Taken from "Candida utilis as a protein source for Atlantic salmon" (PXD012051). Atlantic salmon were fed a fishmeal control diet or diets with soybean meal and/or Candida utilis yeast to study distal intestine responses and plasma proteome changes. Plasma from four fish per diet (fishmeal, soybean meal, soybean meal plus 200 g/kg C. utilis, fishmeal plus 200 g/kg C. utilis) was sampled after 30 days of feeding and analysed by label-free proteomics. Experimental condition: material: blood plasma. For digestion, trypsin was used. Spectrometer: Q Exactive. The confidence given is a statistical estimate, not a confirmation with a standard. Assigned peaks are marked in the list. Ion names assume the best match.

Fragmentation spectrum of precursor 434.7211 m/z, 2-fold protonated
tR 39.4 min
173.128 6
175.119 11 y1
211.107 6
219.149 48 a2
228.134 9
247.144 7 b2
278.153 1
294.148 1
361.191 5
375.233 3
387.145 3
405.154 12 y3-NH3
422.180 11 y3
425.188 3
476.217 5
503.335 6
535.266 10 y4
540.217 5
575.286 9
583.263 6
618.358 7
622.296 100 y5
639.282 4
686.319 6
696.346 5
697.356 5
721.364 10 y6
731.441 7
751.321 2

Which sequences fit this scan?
{"FVSIC[Carbamidomethyl]SR": "secure, 99%"}